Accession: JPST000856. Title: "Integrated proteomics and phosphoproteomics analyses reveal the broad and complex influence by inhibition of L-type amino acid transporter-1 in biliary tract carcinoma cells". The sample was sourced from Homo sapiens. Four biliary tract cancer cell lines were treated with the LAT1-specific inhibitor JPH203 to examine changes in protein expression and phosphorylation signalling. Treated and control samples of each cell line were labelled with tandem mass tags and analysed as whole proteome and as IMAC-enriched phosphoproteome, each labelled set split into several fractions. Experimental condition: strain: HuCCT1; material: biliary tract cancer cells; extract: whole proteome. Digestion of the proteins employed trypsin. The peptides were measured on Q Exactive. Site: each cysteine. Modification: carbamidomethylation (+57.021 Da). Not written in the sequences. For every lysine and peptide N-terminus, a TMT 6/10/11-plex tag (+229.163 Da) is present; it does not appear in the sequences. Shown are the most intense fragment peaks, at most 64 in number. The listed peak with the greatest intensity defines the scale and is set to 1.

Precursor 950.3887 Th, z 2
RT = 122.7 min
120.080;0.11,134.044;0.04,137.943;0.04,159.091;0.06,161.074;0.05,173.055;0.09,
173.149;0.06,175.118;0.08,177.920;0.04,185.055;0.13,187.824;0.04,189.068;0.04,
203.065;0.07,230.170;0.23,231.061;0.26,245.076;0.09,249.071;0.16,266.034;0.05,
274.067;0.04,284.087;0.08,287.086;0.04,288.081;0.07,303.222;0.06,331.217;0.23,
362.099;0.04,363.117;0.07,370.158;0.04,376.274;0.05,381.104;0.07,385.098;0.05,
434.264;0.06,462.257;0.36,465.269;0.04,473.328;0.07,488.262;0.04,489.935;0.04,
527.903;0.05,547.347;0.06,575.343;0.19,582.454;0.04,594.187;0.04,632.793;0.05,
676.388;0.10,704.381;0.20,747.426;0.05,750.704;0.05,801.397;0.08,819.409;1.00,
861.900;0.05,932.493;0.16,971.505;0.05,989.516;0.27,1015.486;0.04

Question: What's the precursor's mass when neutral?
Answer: A neutral mass of 1898.763 Da follows from (m/z − 1.00728) × 2.

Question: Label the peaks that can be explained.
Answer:
134.044 y1 +D
249.071 y2 +D
331.217 b1 +T
462.257 b2 +M
575.343 b3 +L
704.381 b4 +E
819.409 b5 +D
932.493 b6 +L
989.516 b7 +G
231.061 y2-H2O
801.397 b5-H2O
971.505 b7-H2O
303.222 a1
434.264 a2
547.347 a3
676.388 a4
161.074 internal GM-CO
173.055 internal GD
189.068 internal GM
245.076 internal ED
288.081 internal GDD
362.099 internal MDD
230.170 whole tag

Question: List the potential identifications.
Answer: TMLEDLGMDDEGDDD (0.99)